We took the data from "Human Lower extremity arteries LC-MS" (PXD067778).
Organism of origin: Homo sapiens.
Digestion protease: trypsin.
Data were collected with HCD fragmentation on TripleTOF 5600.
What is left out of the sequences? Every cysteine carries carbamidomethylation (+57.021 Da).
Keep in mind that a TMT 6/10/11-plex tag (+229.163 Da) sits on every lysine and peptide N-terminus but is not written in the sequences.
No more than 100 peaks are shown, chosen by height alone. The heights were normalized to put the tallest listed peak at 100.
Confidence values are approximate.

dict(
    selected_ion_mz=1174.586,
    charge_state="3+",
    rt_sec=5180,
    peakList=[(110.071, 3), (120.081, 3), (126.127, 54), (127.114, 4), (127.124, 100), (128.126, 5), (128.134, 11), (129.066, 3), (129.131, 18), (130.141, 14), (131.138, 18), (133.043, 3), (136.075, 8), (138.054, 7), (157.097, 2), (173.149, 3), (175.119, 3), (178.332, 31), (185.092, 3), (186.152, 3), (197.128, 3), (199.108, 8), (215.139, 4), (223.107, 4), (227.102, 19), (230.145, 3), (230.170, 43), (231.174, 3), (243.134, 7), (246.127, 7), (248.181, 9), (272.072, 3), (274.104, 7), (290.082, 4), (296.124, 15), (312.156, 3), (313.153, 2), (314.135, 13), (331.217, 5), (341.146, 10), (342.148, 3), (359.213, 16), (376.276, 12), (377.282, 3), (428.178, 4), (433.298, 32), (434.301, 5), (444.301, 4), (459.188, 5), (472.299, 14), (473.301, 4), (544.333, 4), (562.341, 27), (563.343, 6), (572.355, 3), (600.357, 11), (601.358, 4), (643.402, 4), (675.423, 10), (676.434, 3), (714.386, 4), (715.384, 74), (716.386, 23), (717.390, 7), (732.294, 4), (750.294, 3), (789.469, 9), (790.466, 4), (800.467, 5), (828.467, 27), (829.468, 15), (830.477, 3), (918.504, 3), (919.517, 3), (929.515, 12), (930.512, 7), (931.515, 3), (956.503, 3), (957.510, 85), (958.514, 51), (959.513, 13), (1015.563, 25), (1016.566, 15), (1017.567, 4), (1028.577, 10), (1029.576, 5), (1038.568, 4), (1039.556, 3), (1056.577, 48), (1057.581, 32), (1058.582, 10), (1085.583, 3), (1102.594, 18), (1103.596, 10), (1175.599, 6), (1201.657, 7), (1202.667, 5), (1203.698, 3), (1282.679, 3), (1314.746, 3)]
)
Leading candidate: ELQDIEVPESYSGELECIVSPENIEGK, 0.90
Modifications: only the fixed ones; Formula: C147[13C]8H247N33[15N]2O55S; Calculated monoisotopic mass: 3520.7537 Da; Share of listed intensity explained: 90%; From protein: Titin (TTN, Q8WZ42); Location: 2272-2298; Organism: Homo sapiens; Precursor neutral mass: 3520.736 Da; Residues whose order the peaks leave open: P8-E9, S10-C17
Interpreted peaks:
- 126.127: tag reporter
- 127.124: tag reporter
- 128.126: tag reporter
- 128.134: tag reporter
- 129.131: tag reporter
- 130.141: tag reporter
- 131.138: tag reporter
- 133.043: imm(C(cam))
- 136.075: imm(Y)
- 157.097: SP-28 internal
- 185.092: SP internal
- 197.128: VP internal
- 199.108: PE-28 internal
- 215.139: IE-28 internal
- 227.102: PE internal
- 230.170: intact tag
- 231.174: intact tag isotope
- 243.134: IE internal
- 272.072: EC-18 internal
- 274.104: SGE internal
- 290.082: EC internal
- 296.124: PES-18 internal
- 314.135: PES internal
- 331.217: a1
- 341.146: PEN internal
- 342.148: PEN internal isotope
- 359.213: b1
- 376.276: y1
- 377.282: y1 isotope
- 428.178: SPEN internal
- 433.298: y2
- 434.301: y2 isotope
- 444.301: a2
- 472.299: b2
- 473.301: b2 isotope
- 544.333: y3-18
- 562.341: y3
- 563.343: y3 isotope
- 572.355: a3
- 600.357: b3
- 601.358: b3 isotope
- 675.423: y4
- 715.384: b4
- 716.386: b4 isotope
- 717.390: b4 2nd isotope
- 789.469: y5
- 790.466: y5 isotope
- 800.467: a5
- 828.467: b5
- 829.468: b5 isotope
- 830.477: b5 2nd isotope
- 918.504: y6
- 929.515: a6
- 930.512: a6 isotope
- 931.515: a6 2nd isotope
- 957.510: b6
- 958.514: b6 isotope
- 959.513: b6 2nd isotope
- 1015.563: y7
- 1016.566: y7 isotope
- 1017.567: y7 2nd isotope
- 1028.577: a7
- 1029.576: a7 isotope
- 1038.568: b7-18
- 1039.556: b7-17
- 1056.577: b7
- 1057.581: b7 isotope
- 1058.582: b7 2nd isotope
- 1102.594: y8
- 1103.596: y8 isotope
- 1201.657: y9
- 1202.667: y9 isotope
- 1282.679: b9
- 1314.746: y10